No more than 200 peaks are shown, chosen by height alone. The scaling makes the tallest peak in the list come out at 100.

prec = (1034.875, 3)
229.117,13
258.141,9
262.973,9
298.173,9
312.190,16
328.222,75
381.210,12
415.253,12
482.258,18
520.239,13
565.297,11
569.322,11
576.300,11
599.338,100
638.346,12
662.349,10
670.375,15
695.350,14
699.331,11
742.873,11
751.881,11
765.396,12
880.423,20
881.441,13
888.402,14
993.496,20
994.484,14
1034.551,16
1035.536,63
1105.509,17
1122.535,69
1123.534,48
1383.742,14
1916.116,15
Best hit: QTHDLVADLEPLTSVASIVASGEVAPSSPIV, 0.90
PTMs: none
Calculated mass: 3101.6132 Da
Cleavages seen: 6 of 30
From protein: Bidirectional sugar transporter SWEET (PHATRDRAFT_31649, B7FNY7)
Species: Phaeodactylum tricornutum
Residues the ladder does not order: Q1-L9, P11-V24, P26-S27, P29-V31
Peak assignments: 328.222: y3, 415.253: y4, 599.338: y6, 670.375: y7, 993.496: b9, 1122.535: b10, 1105.509: b10-17, 751.881: b14-18(2+), 229.117: internal DL, 298.173: internal SPI, 312.190: internal PLT, 482.258: internal PSSPI, 1123.534: b10 M+1

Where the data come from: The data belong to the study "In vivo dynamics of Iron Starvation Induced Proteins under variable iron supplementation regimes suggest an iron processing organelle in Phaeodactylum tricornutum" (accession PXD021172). In terms of species, the sample is from Phaeodactylum tricornutum. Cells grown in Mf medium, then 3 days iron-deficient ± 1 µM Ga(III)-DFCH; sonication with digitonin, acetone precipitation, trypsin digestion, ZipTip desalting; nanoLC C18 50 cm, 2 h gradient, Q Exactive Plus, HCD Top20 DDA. The sample: material: cells. Protease for the digest: trypsin. The experiment used Q Exactive Plus as its mass spectrometer.